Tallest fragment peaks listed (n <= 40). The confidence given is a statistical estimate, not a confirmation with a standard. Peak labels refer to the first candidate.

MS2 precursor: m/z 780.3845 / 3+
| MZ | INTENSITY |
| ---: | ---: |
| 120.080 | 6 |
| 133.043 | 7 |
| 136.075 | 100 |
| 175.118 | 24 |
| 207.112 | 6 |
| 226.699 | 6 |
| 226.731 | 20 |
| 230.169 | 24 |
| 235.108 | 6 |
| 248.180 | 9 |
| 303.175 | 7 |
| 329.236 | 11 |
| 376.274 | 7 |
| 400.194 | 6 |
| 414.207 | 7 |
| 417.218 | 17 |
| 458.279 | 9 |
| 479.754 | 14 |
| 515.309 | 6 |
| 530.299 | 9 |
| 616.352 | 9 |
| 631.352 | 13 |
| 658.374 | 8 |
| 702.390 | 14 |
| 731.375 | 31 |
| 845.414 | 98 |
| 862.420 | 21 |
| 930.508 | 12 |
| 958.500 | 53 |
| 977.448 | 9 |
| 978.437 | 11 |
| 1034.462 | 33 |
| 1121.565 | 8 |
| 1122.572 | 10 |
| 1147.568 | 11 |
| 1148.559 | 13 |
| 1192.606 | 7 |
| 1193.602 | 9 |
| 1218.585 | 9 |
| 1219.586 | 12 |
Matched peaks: 175.12 -> y(1) +R, 303.18 -> y(2) +Q, 417.22 -> y(3) +N, 530.30 -> y(4) +I, 631.35 -> y(5) +T, 702.39 -> y(6) +A, 862.42 -> y(7) +C(cam), 977.45 -> y(8) +D, 1034.46 -> y(9) +G, 1147.57 -> y(10) +L, 1218.59 -> y(11) +A, 329.24 -> b(1) +(tmt)-V, 458.28 -> b(2) +E, 515.31 -> b(3) +G, 616.35 -> b(4) +T, 731.38 -> b(5) +D, 845.41 -> b(6) +N, 958.50 -> b(7) +I, 1121.57 -> b(8) +Y, 1192.61 -> b(9) +A, 400.19 -> y(3)-NH3, 930.51 -> a(7), 207.11 -> int YA-CO, 235.11 -> int YA, 133.04 -> imm(C(cam)), 136.08 -> imm(Y), 230.17 -> intact tag, 1122.57 -> b(8) isotope, 1148.56 -> y(10) isotope, 1193.60 -> b(9) isotope, 1219.59 -> y(11) isotope
Top hit: (tmt)-VEGTDNIYALGDC(cam)ATINQR (99%)
Mods: a TMT 6/10/11-plex tag on the N-terminus and carbamidomethylation on C13 | Matched intensity: 87% | Backbone bonds with an ion: 18 of 18 | Observed mass: 2338.132 Da | Order not shown by the fragments: none

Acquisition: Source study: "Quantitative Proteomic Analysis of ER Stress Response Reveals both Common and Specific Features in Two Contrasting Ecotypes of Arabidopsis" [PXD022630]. organism=Arabidopsis thaliana. Whole 9-day-old seedlings treated 12 h with 5 µg/mL tunicamycin or untreated; urea lysis, TCA precipitation, trypsin digestion, TMT labelling, high-pH reverse-phase fractionation, nanoLC-MS/MS on Q Exactive Plus. Recorded for this sample: material: whole seedlings. The proteins were cleaved with trypsin. Fragmentation | HCD.